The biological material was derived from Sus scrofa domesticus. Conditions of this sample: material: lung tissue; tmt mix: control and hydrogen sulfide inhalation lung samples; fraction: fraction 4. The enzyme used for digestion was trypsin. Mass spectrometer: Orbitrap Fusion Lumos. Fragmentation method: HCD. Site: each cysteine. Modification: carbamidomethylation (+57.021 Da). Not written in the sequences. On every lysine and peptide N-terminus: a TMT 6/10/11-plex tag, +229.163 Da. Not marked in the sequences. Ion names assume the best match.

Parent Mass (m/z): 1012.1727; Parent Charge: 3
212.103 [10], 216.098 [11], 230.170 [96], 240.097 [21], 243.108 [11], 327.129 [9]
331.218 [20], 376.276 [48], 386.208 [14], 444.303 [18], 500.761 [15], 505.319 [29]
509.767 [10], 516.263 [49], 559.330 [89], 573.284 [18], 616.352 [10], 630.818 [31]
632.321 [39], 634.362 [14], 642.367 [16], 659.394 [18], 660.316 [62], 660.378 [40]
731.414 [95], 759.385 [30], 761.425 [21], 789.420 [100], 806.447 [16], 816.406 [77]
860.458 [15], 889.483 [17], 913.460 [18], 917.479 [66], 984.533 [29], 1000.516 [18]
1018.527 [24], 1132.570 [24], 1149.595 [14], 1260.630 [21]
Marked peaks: 216.098 [int TN] | 230.170 [whole tag] | 243.108 [int NQ] | 331.218 [b1] | 376.276 [y1] | 444.303 [b2] | 505.319 [y2] | 559.330 [b3] | 616.352 [y3-H2O] | 634.362 [y3] | 642.367 [b4-H2O] | 660.378 [b4] | 731.414 [y4] | 761.425 [a5] | 789.420 [b5] | 860.458 [y5] | 889.483 [a6] | 917.479 [b6] | 1000.516 [b7-H2O] | 1018.527 [b7] | 1132.570 [b8] | 1260.630 [b9]
Sequence: TLDTEQTNQVIEQASGTEEPEEK
Confidence in the match: 99%
Chemical formula: C121[13C]8H210N30[15N]2O51 | Calculated mass: 3033.5032 Da | Measured neutral mass: 3033.496 Da | Residues whose order the peaks leave open: V10-E18